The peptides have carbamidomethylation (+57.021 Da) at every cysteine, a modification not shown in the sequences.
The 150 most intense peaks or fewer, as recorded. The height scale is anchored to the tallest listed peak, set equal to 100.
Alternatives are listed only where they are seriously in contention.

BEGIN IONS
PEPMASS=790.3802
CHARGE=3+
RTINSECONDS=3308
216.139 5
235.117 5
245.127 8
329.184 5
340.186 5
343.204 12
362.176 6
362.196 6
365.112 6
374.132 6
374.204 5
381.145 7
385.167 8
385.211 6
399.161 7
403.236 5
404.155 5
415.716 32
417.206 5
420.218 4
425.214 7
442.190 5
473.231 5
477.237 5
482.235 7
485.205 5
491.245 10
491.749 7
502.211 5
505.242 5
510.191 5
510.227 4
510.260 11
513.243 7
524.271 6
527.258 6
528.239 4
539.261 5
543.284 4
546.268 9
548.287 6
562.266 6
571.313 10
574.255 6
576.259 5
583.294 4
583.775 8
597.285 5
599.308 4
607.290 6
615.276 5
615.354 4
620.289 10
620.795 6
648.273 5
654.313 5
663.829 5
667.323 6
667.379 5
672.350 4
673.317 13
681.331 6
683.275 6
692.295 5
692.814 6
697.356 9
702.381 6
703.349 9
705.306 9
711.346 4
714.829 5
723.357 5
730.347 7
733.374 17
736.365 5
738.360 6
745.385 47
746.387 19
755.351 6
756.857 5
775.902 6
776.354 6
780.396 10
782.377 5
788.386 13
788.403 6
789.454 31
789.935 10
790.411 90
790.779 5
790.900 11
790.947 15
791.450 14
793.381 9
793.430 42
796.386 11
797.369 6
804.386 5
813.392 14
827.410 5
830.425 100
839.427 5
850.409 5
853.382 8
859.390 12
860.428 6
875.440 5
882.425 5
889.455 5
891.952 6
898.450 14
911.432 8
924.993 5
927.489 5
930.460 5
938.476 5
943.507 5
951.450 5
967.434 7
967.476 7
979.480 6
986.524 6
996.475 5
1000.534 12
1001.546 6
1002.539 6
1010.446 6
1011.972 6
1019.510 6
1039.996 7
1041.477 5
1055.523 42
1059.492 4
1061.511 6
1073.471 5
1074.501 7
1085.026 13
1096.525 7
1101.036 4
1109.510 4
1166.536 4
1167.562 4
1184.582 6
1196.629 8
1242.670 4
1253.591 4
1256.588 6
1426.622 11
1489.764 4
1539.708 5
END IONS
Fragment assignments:
| m/z | ion |
|---|---|
| 340.186 | internal PLE |
| 374.132 | b4 |
| 415.716 | y7^2 |
| 473.231 | y4-H2O |
| 491.245 | y4 |
| 574.255 | b6 |
| 620.289 | y5 |
| 683.275 | internal PHFGDE |
| 705.306 | b14-NH3^2 |
| 723.357 | y20^3 |
| 733.374 | y6 |
| 813.392 | y7-NH3 |
| 830.425 | y7 |
| 898.450 | y16^2 |
| 943.507 | y8 |
| 1000.534 | y9 |
| 1001.546 | y9 isotope |
| 1242.670 | y11 |
| 1426.622 | b14 |
| 1539.708 | b15 |
Best candidate: NSDGSIPHFGDELGLPLEENTK
Confidence: 0.90
PTMs: none; Monoisotopic mass: 2368.1183 Da; Explained intensity: 21%; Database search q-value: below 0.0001; Measured neutral mass: 2368.119 Da; Order not shown by the fragments: N1-S2, D3-G4, S5-I6, P7-D11, E12-L13, E19-K22

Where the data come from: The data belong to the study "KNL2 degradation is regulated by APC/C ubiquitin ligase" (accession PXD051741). Source species: Arabidopsis thaliana. The sample was digested using trypsin. Tandem mass spectra were obtained on maXis.